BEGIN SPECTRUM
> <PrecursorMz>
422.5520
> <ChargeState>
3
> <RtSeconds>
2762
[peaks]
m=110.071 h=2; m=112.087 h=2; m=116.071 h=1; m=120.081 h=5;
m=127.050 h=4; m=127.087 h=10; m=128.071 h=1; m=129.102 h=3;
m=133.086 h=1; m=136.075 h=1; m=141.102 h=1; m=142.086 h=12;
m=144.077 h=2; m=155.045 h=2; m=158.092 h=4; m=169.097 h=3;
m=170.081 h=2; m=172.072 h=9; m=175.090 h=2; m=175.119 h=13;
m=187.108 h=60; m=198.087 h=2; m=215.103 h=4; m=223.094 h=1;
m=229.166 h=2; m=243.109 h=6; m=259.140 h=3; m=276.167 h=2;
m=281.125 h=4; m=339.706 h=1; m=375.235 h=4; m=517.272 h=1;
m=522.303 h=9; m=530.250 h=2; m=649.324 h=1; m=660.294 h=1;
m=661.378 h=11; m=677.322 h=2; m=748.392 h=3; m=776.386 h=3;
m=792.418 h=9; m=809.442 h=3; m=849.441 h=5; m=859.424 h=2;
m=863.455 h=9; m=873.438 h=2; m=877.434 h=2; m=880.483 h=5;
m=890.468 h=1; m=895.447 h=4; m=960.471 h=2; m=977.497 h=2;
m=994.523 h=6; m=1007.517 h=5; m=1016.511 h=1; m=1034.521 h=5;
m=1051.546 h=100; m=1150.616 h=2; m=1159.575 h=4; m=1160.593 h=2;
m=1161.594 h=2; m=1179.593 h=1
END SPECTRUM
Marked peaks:
175.119,y1 +R
276.167,y2 +T
375.235,y3 +V
522.303,y4 +F
339.706,y5++ +R
809.442,y6 +M
880.483,y7 +A
994.523,y8 +N
1051.546,y9 +G
1150.616,y10 +V
215.103,b2 +DV
158.092,y1-NH3
259.140,y2-NH3
661.378,y5-NH3
792.418,y6-NH3
863.455,y7-NH3
977.497,y8-NH3
1034.521,y9-NH3
517.272,y9-H2O++
187.108,a2
144.077,internal GN-CO
172.072,internal GN
243.109,internal GNA
112.087,R-NH3 immonium
120.081,F immonium
Peptide candidates:
#1 DVGNAMRFVTR	high, 99%
Elemental formula: C53H88N18O16S; Intensity explained: 73%; Organism: Homo sapiens; Precursor neutral mass: 1264.634 Da

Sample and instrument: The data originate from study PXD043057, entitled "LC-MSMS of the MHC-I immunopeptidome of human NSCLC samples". Sample: Homo sapiens. Sample conditions: material: lung tumor tissue; clinical group: non-small cell lung carcinoma; extract: MHC class I immunoprecipitation (W6/32), eluted peptides. The spectra come from peptides that were not subjected to protease digestion. The peptides were measured on orbitrap.